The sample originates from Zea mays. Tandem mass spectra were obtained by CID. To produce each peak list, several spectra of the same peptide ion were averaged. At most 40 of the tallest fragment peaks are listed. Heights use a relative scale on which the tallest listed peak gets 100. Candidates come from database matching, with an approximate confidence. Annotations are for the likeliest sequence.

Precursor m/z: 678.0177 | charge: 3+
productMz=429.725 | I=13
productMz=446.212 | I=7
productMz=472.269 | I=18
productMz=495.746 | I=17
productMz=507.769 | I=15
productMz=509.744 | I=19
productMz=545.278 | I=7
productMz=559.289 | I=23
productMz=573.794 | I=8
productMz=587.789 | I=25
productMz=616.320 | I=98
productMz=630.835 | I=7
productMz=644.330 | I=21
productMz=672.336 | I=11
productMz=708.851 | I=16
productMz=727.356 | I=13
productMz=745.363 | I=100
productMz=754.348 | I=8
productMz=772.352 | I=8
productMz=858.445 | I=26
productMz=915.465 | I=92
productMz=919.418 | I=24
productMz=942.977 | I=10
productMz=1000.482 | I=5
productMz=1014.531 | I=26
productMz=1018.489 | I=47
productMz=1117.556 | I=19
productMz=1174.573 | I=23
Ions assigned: y(8)^2 429.725, y(4) 472.269, y(10)^2 507.769, b(9)^2 509.744, b(11)^2 587.789, y(6) 616.320, y(12)^2 630.835, b(12)^2 644.330, p-NH3^3 672.336, b(13)^2 708.851, y(7)-H2O 727.356, y(7) 745.363, b(7)-H2O 754.348, b(7) 772.352, y(8) 858.445, y(9) 915.465, b(8) 919.418, y(18)^2 942.977, b(9)-H2O 1000.482, y(10) 1014.531, b(9) 1018.489, b(10) 1117.556, b(11) 1174.573
Best hit: FGTELHSFVVGLEGSPDLK, 99%
Elemental formula: C93H142N22O29
Share of listed intensity explained: 91%